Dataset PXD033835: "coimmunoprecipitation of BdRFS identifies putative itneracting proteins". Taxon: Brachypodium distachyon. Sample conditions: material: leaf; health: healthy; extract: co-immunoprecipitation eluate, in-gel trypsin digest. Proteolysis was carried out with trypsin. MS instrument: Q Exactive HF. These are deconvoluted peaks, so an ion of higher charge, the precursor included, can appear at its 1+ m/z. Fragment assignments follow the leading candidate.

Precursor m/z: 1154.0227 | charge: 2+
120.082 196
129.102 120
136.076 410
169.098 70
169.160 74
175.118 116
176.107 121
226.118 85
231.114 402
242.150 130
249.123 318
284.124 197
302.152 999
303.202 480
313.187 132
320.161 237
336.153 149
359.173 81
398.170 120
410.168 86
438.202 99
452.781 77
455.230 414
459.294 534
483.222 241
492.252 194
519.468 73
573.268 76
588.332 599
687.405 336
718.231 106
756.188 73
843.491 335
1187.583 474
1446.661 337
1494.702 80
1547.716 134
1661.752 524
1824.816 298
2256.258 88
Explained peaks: 303.202 (y(2)), 459.294 (y(4)), 588.332 (y(5)), 687.405 (y(6)), 843.491 (y(8)), 1187.583 (y(12)), 1446.661 (y(15)), 1547.716 (y(16)), 1661.752 (y(18)), 1824.816 (y(19)), 249.123 (b(2)), 320.161 (b(3)), 483.222 (b(4)), 129.102 (y(1)-18), 231.114 (b(2)-18), 302.152 (b(3)-18), 455.230 (a(4)), 313.187 (internal GVK[Formyl]), 336.153 (internal TAY), 398.170 (internal AYY), 120.082 (immonium F), 136.076 (immonium Y)
Suggested sequence: FTAYYGGTGSDGGDDGVVEGVK[Formyl]K
Match confidence: strong, 90%
Modifications: formylation on K22
Intensity explained: 81%
Cleavages seen: 12 of 22
Source protein: Uncharacterized protein (LOC100827723, I1IQE0)